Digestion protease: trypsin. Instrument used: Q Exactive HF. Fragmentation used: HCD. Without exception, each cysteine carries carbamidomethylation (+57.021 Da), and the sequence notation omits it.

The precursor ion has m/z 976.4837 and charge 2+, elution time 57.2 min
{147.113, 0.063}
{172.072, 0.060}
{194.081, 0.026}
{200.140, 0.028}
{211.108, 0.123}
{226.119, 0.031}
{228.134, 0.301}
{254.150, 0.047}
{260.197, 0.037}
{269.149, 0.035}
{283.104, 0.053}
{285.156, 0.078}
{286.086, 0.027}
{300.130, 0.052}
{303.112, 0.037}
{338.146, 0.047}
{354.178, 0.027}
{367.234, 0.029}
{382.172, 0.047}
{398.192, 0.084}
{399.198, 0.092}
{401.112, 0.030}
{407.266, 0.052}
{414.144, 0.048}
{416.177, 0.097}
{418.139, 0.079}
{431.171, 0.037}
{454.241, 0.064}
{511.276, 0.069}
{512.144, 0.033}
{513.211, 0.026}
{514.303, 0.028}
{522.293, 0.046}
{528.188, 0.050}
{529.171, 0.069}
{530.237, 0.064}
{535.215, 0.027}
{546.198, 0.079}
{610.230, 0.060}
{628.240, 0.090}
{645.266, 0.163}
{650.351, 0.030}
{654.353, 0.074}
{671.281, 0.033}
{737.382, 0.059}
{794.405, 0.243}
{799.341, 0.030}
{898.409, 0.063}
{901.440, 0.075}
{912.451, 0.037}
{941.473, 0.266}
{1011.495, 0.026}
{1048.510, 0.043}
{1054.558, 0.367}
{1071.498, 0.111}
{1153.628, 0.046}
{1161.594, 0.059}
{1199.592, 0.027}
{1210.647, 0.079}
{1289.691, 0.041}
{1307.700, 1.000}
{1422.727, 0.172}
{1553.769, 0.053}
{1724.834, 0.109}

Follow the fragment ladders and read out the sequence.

The precursor is at m/z 976.4837, its charge is 2+, and its neutral mass is 1950.953 Da.

In the y series, reading runs from the C-terminus and begins at water plus a proton (19.018):
y1 147.113: +128.095 = K
y2 260.197: +113.084 = L/I
y3 407.266: +147.069 = F
y4 522.293: +115.027 = D
y5 650.351: +128.058 = Q
y6 737.382: +87.031 = S
y7 794.405: +57.023 = G
y8 941.473: +147.068 = F
y9 1054.558: +113.085 = L/I
y10 1153.628: +99.070 = V
y11 1210.647: +57.019 = G
y12 1307.700: +97.053 = P
y13 1422.727: +115.027 = D
y14 1553.769: +131.042 = M
y16 1724.834: +171.065 = possibly G + N
Interval from the last y ion to the full peptide (MH+): 227.13 = possibly A + R, or L/I + N, or Q + V

The b series goes from the N-terminus, and its starting value is a proton (1.007):
b2 228.134: +227.127 = possibly A + R, or L/I + N, or Q + V
b3 285.156: +57.022 = G
b4 399.198: +114.042 = N
b5 530.237: +131.039 = M
b6 645.266: +115.029 = D
b8 799.341: +154.075 = possibly G + P
b9 898.409: +99.068 = V
b10 1011.495: +113.086 = L/I

Putting the steps together: <227.127>GNMDPGVLFGSQDFLK. This is not a full sequence. Read L as L or I.

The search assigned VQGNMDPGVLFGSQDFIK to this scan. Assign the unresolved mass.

Gap 227.127 -> VQ (227.127)
Peptide mass: 1950.951 Da (calculated).

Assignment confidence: high
Peaks accounted for:
147.11  y1
172.07  internal GN
200.14  a2
211.11  b2-NH3
228.13  b2
254.15  internal PGV
260.20  y2
285.16  b3
300.13  internal QGN
303.11  internal GNM
367.23  internal PGVL
382.17  b4-NH3
399.20  b4
407.27  y3
418.14  internal GNMD
431.17  internal QGNM
513.21  b5-NH3
514.30  internal PGVLF
522.29  y4
530.24  b5
628.24  b6-NH3
645.27  b6
650.35  y5
654.35  y12++
737.38  y6
794.41  y7
799.34  b8
898.41  b9
941.47  y8
1011.50  b10
1054.56  y9
1153.63  y10
1210.65  y11
1289.69  y12-H2O
1307.70  y12
1422.73  y13
1553.77  y14
1724.83  y16